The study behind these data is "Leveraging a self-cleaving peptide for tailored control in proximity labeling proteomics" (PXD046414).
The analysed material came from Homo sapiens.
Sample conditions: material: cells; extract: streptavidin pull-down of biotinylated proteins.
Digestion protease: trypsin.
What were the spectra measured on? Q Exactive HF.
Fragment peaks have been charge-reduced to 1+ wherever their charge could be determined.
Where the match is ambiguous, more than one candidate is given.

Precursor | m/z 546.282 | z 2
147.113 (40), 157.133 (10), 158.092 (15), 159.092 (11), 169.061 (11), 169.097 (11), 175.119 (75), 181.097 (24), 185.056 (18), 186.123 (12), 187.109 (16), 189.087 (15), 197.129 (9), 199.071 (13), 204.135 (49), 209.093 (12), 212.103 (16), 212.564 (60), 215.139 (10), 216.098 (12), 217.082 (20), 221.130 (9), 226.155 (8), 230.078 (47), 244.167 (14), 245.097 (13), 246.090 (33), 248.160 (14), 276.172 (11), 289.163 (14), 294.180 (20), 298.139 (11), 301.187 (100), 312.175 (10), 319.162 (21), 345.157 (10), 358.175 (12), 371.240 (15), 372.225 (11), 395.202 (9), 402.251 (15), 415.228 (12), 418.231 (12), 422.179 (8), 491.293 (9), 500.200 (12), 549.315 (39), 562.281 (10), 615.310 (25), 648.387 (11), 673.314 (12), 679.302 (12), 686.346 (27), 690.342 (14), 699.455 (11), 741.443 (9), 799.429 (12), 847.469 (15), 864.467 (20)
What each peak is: 147.11 [y1] | 181.10 [b2-CH4SO] | 186.12 [y2-H2O] | 187.11 [y2-NH3] | 204.14 [y2] | 216.10 [internal-GAS] | 221.13 [y5-H2O^2] | 245.10 [b2] | 294.18 [b3-CH4SO] | 301.19 [y3] | 358.18 [b3] | 372.23 [y4] | 415.23 [y9-H2O^2] | 847.47 [y9]
ID: M[Oxidation]PLFGASAPGK
Conf.: very high
Modifications: oxidation on M1 | Elemental formula: C49H78N12O14S | Calculated monoisotopic mass: 1090.5481 Da | Explained intensity: 31% | Cleavages seen: 6 of 10 | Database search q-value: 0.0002 | Protein: Protein AHNAK2 (AHNAK2, Q8IVF2) | Position in protein: 682-692 | Species: Homo sapiens | Precursor neutral mass: 1090.549 Da | Order not shown by the fragments: M1-P2, F4-S7